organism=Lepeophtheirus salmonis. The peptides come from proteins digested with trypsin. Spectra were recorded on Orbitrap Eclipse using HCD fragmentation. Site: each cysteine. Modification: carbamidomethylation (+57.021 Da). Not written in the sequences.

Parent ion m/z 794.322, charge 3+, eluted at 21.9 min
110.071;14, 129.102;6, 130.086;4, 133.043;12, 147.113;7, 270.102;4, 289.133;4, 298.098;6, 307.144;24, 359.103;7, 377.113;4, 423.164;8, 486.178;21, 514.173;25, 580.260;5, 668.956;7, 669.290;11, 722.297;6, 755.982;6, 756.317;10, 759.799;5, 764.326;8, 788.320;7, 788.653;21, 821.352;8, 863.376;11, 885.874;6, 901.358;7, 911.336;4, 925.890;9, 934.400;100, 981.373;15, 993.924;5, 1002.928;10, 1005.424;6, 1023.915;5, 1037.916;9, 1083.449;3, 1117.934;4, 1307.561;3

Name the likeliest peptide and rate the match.
DTCHPENGYCQRPGECICK
Match confidence: near certain, 99%

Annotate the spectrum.
y1 147.113 | y2 307.144 | y4 580.260 | y7 863.376 | y10 1307.561 | y12^2 764.326 | y13^2 821.352 | y14^2 885.874 | y15^2 934.400 | y16^2 1002.928 | y16^3 668.956 | y17^3 722.297 | y18^3 755.982 | b3 377.113 | b4 514.173 | b8 911.336 | b12^2 759.799 | b15^2 901.358 | b16^2 981.373 | b17^2 1037.916 | b18^2 1117.934 | y1-18 129.102 | y1-17 130.086 | y2-18 289.133 | y15-17^2 925.890 | y16-18^2 993.924 | b3-18 359.103 | a4 486.178 | p-18^3 788.320 | p-17^3 788.653 | int CH-28 270.102 | int CH 298.098 | imm(H) 110.071 | imm(C(cam)) 133.043 | y16^3 13C 669.290 | y18^3 13C 756.317